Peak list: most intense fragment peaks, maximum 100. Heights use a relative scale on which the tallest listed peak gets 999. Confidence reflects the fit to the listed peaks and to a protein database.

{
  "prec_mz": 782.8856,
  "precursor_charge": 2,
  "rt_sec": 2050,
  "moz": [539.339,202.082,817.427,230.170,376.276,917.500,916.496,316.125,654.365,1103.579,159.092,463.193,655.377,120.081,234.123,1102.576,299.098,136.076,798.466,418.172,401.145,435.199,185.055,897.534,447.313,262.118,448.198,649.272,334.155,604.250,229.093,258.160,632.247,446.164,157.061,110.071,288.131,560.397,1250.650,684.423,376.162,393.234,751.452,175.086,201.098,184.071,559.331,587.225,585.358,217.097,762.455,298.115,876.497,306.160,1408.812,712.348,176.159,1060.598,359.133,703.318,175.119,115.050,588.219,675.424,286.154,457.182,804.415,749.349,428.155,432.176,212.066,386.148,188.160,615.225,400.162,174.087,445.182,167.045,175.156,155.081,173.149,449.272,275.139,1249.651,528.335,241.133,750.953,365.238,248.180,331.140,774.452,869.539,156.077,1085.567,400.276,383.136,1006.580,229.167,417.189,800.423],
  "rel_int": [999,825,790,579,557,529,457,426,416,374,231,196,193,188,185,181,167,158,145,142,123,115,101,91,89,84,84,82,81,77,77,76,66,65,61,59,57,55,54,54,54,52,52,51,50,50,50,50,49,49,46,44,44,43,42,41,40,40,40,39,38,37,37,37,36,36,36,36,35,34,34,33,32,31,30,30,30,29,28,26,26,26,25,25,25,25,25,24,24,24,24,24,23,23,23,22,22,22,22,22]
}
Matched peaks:
376.276,y1 +K(tmt)
539.339,y2 +Y
654.365,y3 +D
817.427,y4 +Y
916.496,y5 +V
1102.576,y6 +W
1249.651,y7 +F
202.082,b2 +SN
316.125,b3 +N
463.193,b4 +F
649.272,b5 +W
184.071,b2-H2O
185.055,b2-NH3
298.115,b3-H2O
299.098,b3-NH3
445.182,b4-H2O
446.164,b4-NH3
632.247,b5-NH3
174.087,a2
288.131,a3
435.199,a4
201.098,internal NN-CO
229.093,internal NN
234.123,internal NF-CO
258.160,internal WV-CO
262.118,internal NF
286.154,internal WV
306.160,internal FW-CO
334.155,internal FW
376.162,internal NNF
448.198,internal NFW
120.081,immonium F
136.076,immonium Y
159.092,immonium W
230.170,whole tag
917.500,y5 M+1
Putative peptide: SNNFWVYDYK(tmt) (confidence 99%)
PTMs: a TMT 6/10/11-plex tag on K10 | Molecular formula: C72[13C]4H102N15[15N]O20 | Precursor error: +0.4 ppm | Intensity explained: 72% | Precursor neutral mass: 1563.757 Da | Residues whose order the peaks leave open: S1-N2

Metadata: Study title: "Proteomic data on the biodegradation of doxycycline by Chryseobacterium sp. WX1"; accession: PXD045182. Species: Chryseobacterium sp. P567. The sample: strain: WX1; material: cells; time: 24 h; medium: doxycycline degradation medium. The peptides result from digestion with trypsin. Instrument: Orbitrap Exploris 480 (fragmentation by HCD).